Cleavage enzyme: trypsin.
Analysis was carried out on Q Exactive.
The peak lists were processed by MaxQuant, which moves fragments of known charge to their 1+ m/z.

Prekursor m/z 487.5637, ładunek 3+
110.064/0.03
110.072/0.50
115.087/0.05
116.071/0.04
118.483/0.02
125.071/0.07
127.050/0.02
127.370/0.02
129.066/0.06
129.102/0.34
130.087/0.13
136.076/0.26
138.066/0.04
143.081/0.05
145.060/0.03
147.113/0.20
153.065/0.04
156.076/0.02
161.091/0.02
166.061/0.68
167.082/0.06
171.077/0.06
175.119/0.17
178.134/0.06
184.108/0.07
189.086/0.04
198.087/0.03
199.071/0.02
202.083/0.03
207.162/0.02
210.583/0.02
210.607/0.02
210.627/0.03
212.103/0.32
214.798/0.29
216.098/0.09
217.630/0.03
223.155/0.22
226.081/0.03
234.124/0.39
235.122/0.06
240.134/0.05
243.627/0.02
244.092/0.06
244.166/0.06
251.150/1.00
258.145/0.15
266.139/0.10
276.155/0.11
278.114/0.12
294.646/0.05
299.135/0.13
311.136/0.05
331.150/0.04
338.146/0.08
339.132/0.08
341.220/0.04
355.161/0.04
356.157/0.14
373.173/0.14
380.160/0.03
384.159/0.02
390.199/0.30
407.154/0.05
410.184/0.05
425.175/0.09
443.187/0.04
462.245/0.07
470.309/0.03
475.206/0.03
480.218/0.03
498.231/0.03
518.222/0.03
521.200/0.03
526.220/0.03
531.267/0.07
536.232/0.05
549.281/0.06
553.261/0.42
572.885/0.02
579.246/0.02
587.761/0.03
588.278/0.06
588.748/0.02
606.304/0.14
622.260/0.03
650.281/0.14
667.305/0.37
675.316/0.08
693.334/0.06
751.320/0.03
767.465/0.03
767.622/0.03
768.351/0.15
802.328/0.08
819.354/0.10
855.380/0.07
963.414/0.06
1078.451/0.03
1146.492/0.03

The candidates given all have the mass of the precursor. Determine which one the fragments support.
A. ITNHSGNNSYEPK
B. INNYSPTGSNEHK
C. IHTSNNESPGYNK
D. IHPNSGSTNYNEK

Best fit: D
Matched fragment ions of the b and y series: 3 for A, 1 for B, 3 for C and 12 for D.

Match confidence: 99%
Labelled peaks: 147.113 is y(1) | 276.155 is y(2) | 390.199 is y(3) | 553.261 is y(4) | 667.305 is y(5) | 768.351 is y(6) | 855.380 is y(7) | 251.150 is b(2) | 462.245 is b(4) | 549.281 is b(5) | 606.304 is b(6) | 693.334 is b(7) | 129.102 is y(1)-H2O | 130.087 is y(1)-NH3 | 258.145 is y(2)-H2O | 373.173 is y(3)-NH3 | 536.232 is y(4)-NH3 | 650.281 is y(5)-NH3 | 751.320 is y(6)-NH3 | 531.267 is b(5)-H2O | 266.139 is b(5)-H2O^2+ | 294.646 is b(6)-H2O^2+ | 675.316 is b(7)-H2O | 223.155 is a(2) | 127.050 is internal SG-H2O | 145.060 is internal SG | 161.091 is internal ST-CO | 171.077 is internal ST-H2O | 184.108 is internal PN-CO | 189.086 is internal ST | 198.087 is internal TN-H2O | 202.083 is internal NS | 212.103 is internal PN | 216.098 is internal TN | 226.081 is internal NE-H2O | 244.092 is internal NE | 278.114 is internal NY | 299.135 is internal PNS | 356.157 is internal PNSG | 407.154 is internal YNE | 443.187 is internal PNSGS | 521.200 is internal NYNE | 110.072 is Imm-H | 136.076 is Imm-Y